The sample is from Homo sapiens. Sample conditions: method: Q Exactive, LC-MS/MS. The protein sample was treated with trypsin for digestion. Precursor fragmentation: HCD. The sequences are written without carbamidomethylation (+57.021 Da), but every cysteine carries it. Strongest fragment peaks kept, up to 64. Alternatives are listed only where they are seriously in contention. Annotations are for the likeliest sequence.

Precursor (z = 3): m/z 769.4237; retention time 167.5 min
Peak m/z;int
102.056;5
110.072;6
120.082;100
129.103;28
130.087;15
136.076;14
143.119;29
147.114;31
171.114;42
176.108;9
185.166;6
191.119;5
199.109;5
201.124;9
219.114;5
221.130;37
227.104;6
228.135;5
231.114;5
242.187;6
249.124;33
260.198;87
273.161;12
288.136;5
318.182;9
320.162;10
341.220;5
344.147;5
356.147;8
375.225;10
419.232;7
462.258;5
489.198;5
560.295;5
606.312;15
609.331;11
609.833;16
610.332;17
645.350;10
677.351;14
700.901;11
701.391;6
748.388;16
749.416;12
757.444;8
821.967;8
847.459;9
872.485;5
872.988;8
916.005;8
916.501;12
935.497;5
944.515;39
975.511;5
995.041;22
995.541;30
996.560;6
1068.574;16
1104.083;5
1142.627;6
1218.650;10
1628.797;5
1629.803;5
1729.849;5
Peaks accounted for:
147.114	y1 +K
260.198	y2 +L
375.225	y3 +N(deam)
462.258	y4 +S
606.312	y6 +GS
677.351	y7 +A
748.388	y8 +A
847.459	y9 +V
975.511	y10 +Q
700.901	y14++
757.444	y15++ +I
821.967	y16++ +E
872.485	y17++ +T
916.005	y18++ +S
944.515	y19++ +G
995.041	y20++ +T
1068.574	y21++ +F
1104.083	y22++ +A
171.114	b2 +VA
318.182	b3 +F
419.232	b4 +T
560.295	b11++
1218.650	b12 +V
609.833	b12++
129.103	y1-H2O
130.087	y1-NH3
242.187	y2-H2O
143.119	a2
191.119	int AF-CO
219.114	int AF
221.130	int FT-CO
228.135	int QV
231.114	int FT-H2O
249.124	int FT
320.162	int AFT
341.220	int VIQ
102.056	immonium E
120.082	immonium F
610.332	b12++ iso1
872.988	y17++ iso1
916.501	y18++ iso1
995.541	y20++ iso1
Rank 1: VAFTGSTEIGRVIQVAAGSSN(deam)LK
Match confidence: 0.99
Calculated monoisotopic mass: 2305.2278 Da
Precursor error: +9.3 ppm
Intensity explained: 83%
Protein: Aldehyde dehydrogenase, mitochondrial (ALDH2, P05091)
Residues: 258-280
Precursor neutral mass: 2305.249 Da
Residues the ladder does not order: G10-R11, G18-S19